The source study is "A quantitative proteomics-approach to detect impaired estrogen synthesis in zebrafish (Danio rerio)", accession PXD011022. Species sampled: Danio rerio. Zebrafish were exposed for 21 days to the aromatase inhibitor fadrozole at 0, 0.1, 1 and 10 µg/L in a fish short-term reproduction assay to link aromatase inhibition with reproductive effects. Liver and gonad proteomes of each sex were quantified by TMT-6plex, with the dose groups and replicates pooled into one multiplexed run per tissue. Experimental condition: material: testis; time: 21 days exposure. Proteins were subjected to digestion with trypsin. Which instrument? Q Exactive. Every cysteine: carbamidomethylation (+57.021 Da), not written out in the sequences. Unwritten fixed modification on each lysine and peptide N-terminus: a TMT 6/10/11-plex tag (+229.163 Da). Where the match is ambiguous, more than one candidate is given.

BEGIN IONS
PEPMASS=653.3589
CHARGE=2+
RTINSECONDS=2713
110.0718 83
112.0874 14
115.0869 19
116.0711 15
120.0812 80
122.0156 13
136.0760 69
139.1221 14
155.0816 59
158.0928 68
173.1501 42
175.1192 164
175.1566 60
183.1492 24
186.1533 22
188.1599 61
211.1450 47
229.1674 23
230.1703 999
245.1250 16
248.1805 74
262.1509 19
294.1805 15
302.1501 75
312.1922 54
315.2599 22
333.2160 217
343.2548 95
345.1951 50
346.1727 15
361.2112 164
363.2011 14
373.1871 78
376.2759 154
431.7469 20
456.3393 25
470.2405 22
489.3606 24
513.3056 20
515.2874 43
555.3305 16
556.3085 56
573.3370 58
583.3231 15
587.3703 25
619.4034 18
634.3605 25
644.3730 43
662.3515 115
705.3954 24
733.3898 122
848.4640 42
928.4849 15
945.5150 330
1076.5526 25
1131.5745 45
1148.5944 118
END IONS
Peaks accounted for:
mz,ion
175.1192,y1 +R
262.1509,y2 +S
363.2011,y3 +T
573.3370,y5 +PL
644.3730,y6 +A
848.4640,y8 +GF
945.5150,y9 +P
361.2112,b1 +M
515.2874,b3 +PG
662.3515,b4 +F
733.3898,b5 +A
158.0928,y1-NH3
245.1250,y2-NH3
346.1727,y3-NH3
555.3305,y5-H2O
556.3085,y5-NH3
928.4849,y9-NH3
333.2160,a1
634.3605,a4
705.3954,a5
294.1805,int PLT-H2O
302.1501,int PGF
312.1922,int PLT
373.1871,int PGFA
470.2405,int PGFAP
583.3231,int PGFAPL
112.0874,immonium R-NH3
120.0812,immonium F
230.1703,cleaved tag
Assignment: MPGFAPLTSR
Est. probability: 99%
Alternatives: none close
PTMs: only the fixed ones | Elemental formula: C56[13C]4H97N14[15N]O15S | Theoretical neutral mass: 1304.7114 Da | Precursor error: -6.2 ppm | Bonds covered: 8 of 9 | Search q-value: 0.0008 | Measured neutral mass: 1304.703 Da | Residues whose order the peaks leave open: P6-L7